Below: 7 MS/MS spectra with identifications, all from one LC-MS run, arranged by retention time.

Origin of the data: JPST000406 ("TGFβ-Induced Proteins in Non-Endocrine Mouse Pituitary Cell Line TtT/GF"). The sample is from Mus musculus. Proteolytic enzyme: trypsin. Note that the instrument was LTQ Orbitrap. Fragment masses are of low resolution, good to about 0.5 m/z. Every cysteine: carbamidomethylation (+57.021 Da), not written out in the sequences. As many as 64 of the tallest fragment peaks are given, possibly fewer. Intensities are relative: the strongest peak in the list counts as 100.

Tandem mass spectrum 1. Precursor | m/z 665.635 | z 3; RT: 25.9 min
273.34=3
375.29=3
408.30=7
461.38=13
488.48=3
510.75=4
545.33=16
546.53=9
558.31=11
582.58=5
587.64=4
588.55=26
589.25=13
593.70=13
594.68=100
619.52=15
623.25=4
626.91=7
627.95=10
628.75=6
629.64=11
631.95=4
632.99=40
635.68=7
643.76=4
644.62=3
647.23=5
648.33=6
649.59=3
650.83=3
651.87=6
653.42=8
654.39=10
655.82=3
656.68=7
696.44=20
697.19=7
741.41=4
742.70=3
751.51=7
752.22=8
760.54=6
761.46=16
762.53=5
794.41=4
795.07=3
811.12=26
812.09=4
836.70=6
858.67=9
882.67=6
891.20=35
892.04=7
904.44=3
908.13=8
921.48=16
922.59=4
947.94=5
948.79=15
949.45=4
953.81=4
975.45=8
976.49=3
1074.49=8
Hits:
- VDCTQHYAVCSEHQVR[+6.0201], probability 0.99
Modifications: a heavy SILAC label on R16
Calculated monoisotopic mass: 1993.8830 Da
Backbone bonds with an ion: 12 of 15
From protein: Thioredoxin domain-containing protein 5 (Txndc5, Q91W90)
Residues the ladder does not order: Y7-A8, S11-E12, V15-R16
Fragment assignments: 594.68 [y14+++], 632.99 [y15+++], 891.20 [y14++], 811.12 [y13++], 696.44 [y11++], 921.48 [y7], 545.33 [y4], 761.46 [y6], 948.79 [y15++], 461.38 [y7++], 627.95 [y10++], 858.67 [b14++], 1074.49 [b9], 975.45 [b8], 408.30 [y3], 760.54 [y12++], 762.53 [y6 isotope], 510.75 [y8++], 741.41 [b6], 922.59 [y7 isotope], 794.41 [b13++], 976.49 [b8 isotope], 375.29 [b3]

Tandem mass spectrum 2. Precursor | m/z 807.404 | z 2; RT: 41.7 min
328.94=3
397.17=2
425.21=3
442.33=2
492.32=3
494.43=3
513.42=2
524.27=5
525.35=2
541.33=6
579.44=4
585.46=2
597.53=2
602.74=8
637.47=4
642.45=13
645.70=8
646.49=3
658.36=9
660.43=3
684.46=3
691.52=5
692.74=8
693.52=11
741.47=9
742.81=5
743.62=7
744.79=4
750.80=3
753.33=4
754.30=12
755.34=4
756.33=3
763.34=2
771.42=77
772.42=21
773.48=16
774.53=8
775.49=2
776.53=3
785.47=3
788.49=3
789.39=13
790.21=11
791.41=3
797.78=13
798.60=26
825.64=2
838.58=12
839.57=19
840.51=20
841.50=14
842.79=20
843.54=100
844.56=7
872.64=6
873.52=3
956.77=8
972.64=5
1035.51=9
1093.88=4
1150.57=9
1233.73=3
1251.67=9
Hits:
- IDK[+6.0201]TDYMVGSYGPR[+6.0201], probability 0.90
Modifications: a heavy SILAC label on K3 and a heavy SILAC label on R14
Calculated monoisotopic mass: 1612.7958 Da
Backbone bonds with an ion: 8 of 13
From protein: Rho GDP-dissociation inhibitor 1 (Arhgdia, Q99PT1)
Residues the ladder does not order: I1-D2, S10-R14
Fragment assignments: 798.60 [p-H2O++], 642.45 [y6], 693.52 [y12++], 1251.67 [y11], 741.47 [y7], 1035.51 [y9], 1150.57 [y10], 872.64 [y8], 972.64 [b8], 579.44 [b5], 585.46 [y5]

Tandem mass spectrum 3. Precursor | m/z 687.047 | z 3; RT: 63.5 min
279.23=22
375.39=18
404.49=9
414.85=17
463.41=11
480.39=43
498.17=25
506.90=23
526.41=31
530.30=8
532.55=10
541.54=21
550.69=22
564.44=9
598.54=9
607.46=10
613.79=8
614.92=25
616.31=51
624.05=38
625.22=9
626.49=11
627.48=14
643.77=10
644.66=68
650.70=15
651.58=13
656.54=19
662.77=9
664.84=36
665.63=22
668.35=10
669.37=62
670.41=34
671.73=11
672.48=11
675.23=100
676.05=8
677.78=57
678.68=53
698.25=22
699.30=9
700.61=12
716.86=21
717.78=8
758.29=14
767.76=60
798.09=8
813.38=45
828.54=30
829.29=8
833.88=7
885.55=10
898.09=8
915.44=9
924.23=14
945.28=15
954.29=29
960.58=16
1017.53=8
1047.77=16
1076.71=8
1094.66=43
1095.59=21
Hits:
- VIR[+6.0201]PLDQPSSFDATPYIK[+6.0201], probability 0.99
Modifications: a heavy SILAC label on R3 and a heavy SILAC label on K18
Calculated monoisotopic mass: 2058.1188 Da
Backbone bonds with an ion: 12 of 17
From protein: Cullin-associated NEDD8-dissociated protein 1 (Cand1, Q6ZQ38)
Residues the ladder does not order: V1-I2, P4-D6, P15-I17
Fragment assignments: 767.76 [b14++], 616.31 [y11++], 813.38 [y7], 624.05 [b11++], 526.41 [y4], 828.54 [b7], 954.29 [b17++], 614.92 [b11-H2O++], 506.90 [b9++], 698.25 [y6], 550.69 [b10++], 716.86 [b13++], 375.39 [b3], 414.85 [b7++], 960.58 [y8], 924.23 [y16++], 627.48 [y5], 700.61 [b6], 672.48 [b12-H2O++ or a6], 463.41 [b8++], 699.30 [y6 isotope], 833.88 [y15-H2O++]

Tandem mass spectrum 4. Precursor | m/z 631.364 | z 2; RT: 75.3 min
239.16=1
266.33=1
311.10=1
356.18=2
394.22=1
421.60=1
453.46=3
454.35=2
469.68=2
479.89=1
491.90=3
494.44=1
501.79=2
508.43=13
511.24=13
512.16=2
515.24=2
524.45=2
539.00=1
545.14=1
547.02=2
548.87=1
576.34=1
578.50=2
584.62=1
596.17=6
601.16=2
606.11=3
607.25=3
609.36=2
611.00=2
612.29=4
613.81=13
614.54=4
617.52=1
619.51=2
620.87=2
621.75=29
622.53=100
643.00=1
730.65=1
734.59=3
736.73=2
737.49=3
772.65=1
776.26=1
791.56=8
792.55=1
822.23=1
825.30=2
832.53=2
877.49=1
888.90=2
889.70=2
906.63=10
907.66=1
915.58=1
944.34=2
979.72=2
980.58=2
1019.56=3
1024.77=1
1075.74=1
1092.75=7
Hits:
- QNLDGLLNQLK[+6.0201], probability 0.99
Modifications: a heavy SILAC label on K11
Calculated monoisotopic mass: 1260.7133 Da
Backbone bonds with an ion: 5 of 10
From protein: Cytoplasmic dynein 1 heavy chain 1 (Dync1h1, Q9JHU4)
Residues the ladder does not order: Q1-N2, N8-K11
Fragment assignments: 622.53 [p-H2O++], 511.24 [b5-NH3], 508.43 [y4], 906.63 [y8], 791.56 [y7], 1092.75 [b10-NH3], 1019.56 [y9], 737.49 [b7-NH3], 734.59 [y6], 979.72 [b9-NH3], 980.58 [b9-NH3 isotope], 512.16 [b5-NH3 isotope], 907.66 [y8 isotope], 792.55 [y7 isotope]

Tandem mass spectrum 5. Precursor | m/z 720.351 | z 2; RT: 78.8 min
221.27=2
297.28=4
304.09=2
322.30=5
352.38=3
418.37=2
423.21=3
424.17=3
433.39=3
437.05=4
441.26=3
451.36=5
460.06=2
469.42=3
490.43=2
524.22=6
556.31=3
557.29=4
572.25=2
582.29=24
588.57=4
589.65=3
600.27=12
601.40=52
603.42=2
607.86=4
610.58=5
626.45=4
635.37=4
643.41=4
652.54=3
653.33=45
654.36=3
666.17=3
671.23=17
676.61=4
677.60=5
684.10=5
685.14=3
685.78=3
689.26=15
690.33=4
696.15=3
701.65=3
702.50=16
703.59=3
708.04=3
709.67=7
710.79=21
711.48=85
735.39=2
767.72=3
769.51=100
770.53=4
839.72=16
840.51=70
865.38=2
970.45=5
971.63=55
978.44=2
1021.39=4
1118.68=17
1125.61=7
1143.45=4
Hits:
- YGTFMAPDLFGSK[+6.0201], probability 0.99
Modifications: a heavy SILAC label on K13
Calculated monoisotopic mass: 1438.6898 Da
Backbone bonds with an ion: 7 of 12
From protein: Cytosolic phospholipase A2 (Pla2g4a, P47713)
Residues the ladder does not order: Y1-G2, P7-D8, L9-F10, G11-K13
Fragment assignments: 769.51 [y7], 711.48 [p-H2O++], 840.51 [y8], 971.63 [y9], 601.40 [y11-H2O++], 653.33 [b6-H2O], 582.29 [b5-H2O], 671.23 [b6], 1118.68 [y10], 600.27 [b5], 1125.61 [b10-H2O], 451.36 [b4-H2O], 322.30 [b3], 557.29 [y5], 297.28 [y3], 643.41 [a6], 770.53 [y7 isotope], 441.26 [a4], 469.42 [b4], 572.25 [a5], 865.38 [b8-H2O], 221.27 [b2], 978.44 [b9-H2O]

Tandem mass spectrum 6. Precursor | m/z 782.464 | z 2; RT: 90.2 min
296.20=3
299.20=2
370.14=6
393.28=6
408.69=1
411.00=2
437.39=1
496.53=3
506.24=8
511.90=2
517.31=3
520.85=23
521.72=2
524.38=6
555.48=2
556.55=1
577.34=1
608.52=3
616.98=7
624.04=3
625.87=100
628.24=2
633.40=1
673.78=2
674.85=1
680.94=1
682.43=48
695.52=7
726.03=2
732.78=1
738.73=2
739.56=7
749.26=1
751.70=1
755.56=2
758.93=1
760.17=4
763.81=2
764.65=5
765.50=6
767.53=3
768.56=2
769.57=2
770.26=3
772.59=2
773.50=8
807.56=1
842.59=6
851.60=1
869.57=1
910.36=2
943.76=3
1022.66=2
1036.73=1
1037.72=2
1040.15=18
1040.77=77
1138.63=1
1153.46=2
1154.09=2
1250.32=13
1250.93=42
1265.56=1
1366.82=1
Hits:
- ISLPLPTFSSLNLR[+6.0201], probability 0.99
Modifications: a heavy SILAC label on R14
Calculated monoisotopic mass: 1562.9128 Da
Backbone bonds with an ion: 8 of 13
From protein: Vimentin (Vim, P20152)
Residues the ladder does not order: P4-L5, S10-R14
Fragment assignments: 625.87 [y11++], 1040.77 [y9], 682.43 [y12++], 1250.93 [y11], 520.85 [y9++], 773.50 [p-H2O++], 506.24 [b5-H2O], 695.52 [y6], 616.98 [y11-H2O++], 393.28 [b4-H2O], 524.38 [b5], 842.59 [y7], 608.52 [y5], 943.76 [y8], 496.53 [a5], 296.20 [b3-H2O], 1022.66 [y9-H2O], 726.03 [y13++]

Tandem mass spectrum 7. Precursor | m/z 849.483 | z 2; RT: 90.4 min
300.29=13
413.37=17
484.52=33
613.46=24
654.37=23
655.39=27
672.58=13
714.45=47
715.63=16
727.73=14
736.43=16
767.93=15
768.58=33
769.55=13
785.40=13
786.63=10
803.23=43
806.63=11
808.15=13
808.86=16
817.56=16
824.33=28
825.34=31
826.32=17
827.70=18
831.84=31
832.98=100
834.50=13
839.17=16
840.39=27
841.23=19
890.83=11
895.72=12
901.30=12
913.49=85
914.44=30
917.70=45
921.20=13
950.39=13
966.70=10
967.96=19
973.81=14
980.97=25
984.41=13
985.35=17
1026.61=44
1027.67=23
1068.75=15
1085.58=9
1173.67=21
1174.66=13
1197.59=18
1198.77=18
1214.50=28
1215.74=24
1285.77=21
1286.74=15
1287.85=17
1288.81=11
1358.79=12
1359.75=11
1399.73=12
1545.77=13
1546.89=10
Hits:
- ILLANFLAQTEALM[+15.9949]K[+6.0201], probability 0.99
Modifications: oxidation on M14 and a heavy SILAC label on K15
Calculated monoisotopic mass: 1696.9529 Da
Backbone bonds with an ion: 12 of 14
Residues the ladder does not order: A8-Q9
Fragment assignments: 913.49 [y8], 714.45 [y6], 1026.61 [y9], 484.52 [y4], 914.44 [y8 isotope], 840.39 [p-H2O++], 655.39 [b6-NH3], 613.46 [y5], 1027.67 [y9 isotope], 654.37 [b6-H2O], 1173.67 [y10], 1285.77 [b12], 413.37 [y3], 1287.85 [y11], 736.43 [y13++], 715.63 [y6 isotope], 1068.75 [b10-NH3], 1286.74 [b12 isotope], 300.29 [y2], 785.40 [b7], 672.58 [b6], 1545.77 [b14], 1174.66 [y10 isotope], 1358.79 [y12], 1288.81 [y11 isotope], 1359.75 [y12 isotope], 1546.89 [b14 isotope], 966.70 [b9-H2O], 1085.58 [b10]